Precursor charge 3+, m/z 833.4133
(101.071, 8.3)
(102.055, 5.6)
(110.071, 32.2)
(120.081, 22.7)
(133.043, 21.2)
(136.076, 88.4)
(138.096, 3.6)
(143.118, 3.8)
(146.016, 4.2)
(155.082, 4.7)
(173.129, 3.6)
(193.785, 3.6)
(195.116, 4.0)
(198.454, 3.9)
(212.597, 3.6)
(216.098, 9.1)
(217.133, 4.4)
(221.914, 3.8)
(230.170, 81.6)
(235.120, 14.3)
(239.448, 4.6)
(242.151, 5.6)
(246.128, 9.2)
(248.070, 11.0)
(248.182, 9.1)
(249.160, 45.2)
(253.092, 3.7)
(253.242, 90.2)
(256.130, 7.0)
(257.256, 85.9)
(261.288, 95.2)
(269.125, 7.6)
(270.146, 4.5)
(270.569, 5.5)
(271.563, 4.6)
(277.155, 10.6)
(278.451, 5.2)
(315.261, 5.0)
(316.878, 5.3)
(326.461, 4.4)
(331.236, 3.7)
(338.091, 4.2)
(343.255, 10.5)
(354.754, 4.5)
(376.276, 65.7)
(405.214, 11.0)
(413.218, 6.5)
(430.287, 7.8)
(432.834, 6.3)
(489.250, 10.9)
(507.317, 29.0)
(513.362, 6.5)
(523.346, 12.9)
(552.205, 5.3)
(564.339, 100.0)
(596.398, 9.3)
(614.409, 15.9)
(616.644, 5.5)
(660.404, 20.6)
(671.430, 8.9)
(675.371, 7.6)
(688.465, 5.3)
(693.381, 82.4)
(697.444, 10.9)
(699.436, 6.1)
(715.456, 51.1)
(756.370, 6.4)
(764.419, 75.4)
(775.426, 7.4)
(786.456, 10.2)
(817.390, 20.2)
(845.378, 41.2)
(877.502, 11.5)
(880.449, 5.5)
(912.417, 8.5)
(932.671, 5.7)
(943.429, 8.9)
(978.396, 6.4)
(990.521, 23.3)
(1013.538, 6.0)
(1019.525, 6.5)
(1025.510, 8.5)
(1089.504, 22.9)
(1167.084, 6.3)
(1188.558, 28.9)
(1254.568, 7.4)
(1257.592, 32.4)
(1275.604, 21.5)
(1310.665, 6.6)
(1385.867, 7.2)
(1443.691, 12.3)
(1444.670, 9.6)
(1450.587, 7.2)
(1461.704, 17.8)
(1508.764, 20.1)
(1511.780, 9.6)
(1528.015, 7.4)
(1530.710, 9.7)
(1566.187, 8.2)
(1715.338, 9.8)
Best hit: YLQSTDHPFVSVSC[Carbamidomethyl]LAEGMK[TMT6plex] [99%]
Elemental formula: C107[13C]4H173N26[15N]O34S2
Theoretical neutral mass: 2497.2184 Da
Share of listed intensity explained: 53%
Bonds covered: 13 of 19
Source protein: Actin-modulator (MGAL_10B002664, A0A8B6D0L8)
Protein positions: 338-357
Species: Mytilus galloprovincialis
Neutral mass: 2497.218 Da
Order not shown by the fragments: Y1-L2, S4-H7, P8-F9, V12-S13
Fragment annotation: imm Q (101.071); imm E (102.055); imm H (110.071); imm F (120.081); imm C(cam) (133.043); imm Y (136.076); internal QS (216.098); whole tag (230.170); internal HP (235.120); internal LQ (242.151); internal SC[Carbamidomethyl] (248.070); a2 (249.160); internal DH (253.092); b2 (277.155); y1 (376.276); b3 (405.214); y2 (507.317); y3 (564.339); y4-H2O (675.371); y4 (693.381); y5 (764.419); a7 (817.390); b7 (845.378); y6 (877.502); y7-H2O (1019.525); b9 (1089.504); b11-H2O (1257.592); b11 (1275.604); y10 (1310.665); b13-H2O (1443.691); b13-NH3 (1444.670); b13 (1461.704)

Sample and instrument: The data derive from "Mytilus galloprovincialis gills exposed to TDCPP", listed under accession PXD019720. The sample was obtained from Mytilus galloprovincialis. For digestion, trypsin was used. Recorded on LTQ Orbitrap Elite.